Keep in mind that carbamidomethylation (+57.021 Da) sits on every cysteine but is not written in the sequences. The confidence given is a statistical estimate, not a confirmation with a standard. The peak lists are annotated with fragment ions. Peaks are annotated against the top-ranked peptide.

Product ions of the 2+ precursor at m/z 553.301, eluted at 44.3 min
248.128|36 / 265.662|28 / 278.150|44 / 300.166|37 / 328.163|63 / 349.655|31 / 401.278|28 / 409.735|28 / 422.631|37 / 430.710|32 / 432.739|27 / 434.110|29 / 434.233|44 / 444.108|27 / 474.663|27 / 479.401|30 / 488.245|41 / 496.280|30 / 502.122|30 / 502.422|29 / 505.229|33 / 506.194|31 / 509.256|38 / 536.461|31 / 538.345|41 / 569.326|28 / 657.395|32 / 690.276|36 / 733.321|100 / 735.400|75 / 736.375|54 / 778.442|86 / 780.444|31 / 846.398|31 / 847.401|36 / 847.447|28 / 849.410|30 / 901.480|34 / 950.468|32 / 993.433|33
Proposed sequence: unassigned

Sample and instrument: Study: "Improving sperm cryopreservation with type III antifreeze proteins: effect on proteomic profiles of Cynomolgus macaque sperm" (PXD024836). Digested with trypsin. Instrument of acquisition: timsTOF Pro.